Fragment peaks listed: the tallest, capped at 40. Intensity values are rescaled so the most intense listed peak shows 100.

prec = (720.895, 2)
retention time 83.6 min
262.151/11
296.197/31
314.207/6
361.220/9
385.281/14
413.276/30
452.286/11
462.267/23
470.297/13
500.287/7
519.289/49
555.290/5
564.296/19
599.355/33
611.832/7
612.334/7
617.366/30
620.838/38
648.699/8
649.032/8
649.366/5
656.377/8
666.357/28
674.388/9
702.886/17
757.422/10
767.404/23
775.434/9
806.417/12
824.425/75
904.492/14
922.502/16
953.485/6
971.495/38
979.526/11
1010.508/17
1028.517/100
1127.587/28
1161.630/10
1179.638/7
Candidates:
1) VTIVGFGTFGTVSR, high
Elemental formula: C66H105N17O19
Monoisotopic mass: 1439.7773 Da
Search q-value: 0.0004
Observed mass: 1439.775 Da
Peak labels: 262.151 -> y2; 296.197 -> b3-H2O; 314.207 -> b3; 361.220 -> y3; 385.281 -> a4; 413.276 -> b4; 452.286 -> b5-H2O; 462.267 -> y4; 470.297 -> b5; 519.289 -> y5; 555.290 -> y11-H2O^2; 564.296 -> y11^2; 599.355 -> b6-H2O; 611.832 -> y12-H2O^2; 612.334 -> y12-H2O^2 iso1; 617.366 -> b6; 620.838 -> y12^2; 656.377 -> b7-H2O; 666.357 -> y6; 674.388 -> b7; 757.422 -> b8-H2O; 767.404 -> y7; 775.434 -> b8; 806.417 -> y8-H2O; 824.425 -> y8; 904.492 -> b9-H2O; 922.502 -> b9; 953.485 -> y9-H2O; 971.495 -> y9; 979.526 -> b10; 1010.508 -> y10-H2O; 1028.517 -> y10; 1127.587 -> y11; 1161.630 -> b12-H2O; 1179.638 -> b12

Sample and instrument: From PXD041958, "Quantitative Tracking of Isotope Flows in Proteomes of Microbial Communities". Experimental condition: organism: acid mine drainage microbial community; material: biofilm; time: time point 0; setting: laboratory bioreactor, 40 °C, aerobic. The proteins had been digested by trypsin. The fragmentation method was CID, and the measurements were made on LTQ Orbitrap Velos.